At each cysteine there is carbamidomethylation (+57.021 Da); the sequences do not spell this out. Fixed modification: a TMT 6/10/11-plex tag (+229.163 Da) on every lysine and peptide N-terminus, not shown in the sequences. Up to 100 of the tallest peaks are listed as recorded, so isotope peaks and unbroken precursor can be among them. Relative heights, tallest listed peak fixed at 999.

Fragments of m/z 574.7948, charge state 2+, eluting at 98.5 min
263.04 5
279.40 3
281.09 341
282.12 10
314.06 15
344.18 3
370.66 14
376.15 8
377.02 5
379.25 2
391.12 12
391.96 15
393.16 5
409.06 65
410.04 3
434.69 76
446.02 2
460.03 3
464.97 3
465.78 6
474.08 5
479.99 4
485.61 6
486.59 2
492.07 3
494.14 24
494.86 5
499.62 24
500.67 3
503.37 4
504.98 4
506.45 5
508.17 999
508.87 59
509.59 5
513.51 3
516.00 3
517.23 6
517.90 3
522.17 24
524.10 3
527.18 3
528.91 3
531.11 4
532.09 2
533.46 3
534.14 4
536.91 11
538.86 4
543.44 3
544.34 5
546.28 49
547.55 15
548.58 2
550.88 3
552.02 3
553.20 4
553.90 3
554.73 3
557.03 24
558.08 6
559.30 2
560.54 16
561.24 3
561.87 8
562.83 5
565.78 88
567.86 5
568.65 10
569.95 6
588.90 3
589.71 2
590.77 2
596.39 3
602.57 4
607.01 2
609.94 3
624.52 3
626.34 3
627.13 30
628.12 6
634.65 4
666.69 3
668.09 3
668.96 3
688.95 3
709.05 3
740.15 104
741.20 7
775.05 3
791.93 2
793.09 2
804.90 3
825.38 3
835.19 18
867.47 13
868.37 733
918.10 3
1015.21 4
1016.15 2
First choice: YSFLQFD (confidence 95%)
PTMs: only the fixed ones
Precursor mass error: -0.2 ppm
Explained intensity: 46%
Stretches of unproven order: Y1-F3, F6-D7
Peak assignments: 281.09 (y2), 409.06 (y3), 522.17 (y4), 627.13 (b3), 740.15 (b4), 868.37 (b5), 565.78 (parent-H2O++), 410.04 (y3 isotope), 628.12 (b3 isotope), 741.20 (b4 isotope)

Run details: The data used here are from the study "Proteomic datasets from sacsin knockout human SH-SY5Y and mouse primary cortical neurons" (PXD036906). Organism(s): Mus musculus. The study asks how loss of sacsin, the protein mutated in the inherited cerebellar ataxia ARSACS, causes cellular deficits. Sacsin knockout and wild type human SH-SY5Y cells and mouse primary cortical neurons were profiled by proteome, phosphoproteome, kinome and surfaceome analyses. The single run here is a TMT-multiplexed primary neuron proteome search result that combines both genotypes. The protease here was trypsin. Fragmentation | CID. Low-resolution MS/MS; allow 0.5 m/z on fragment masses.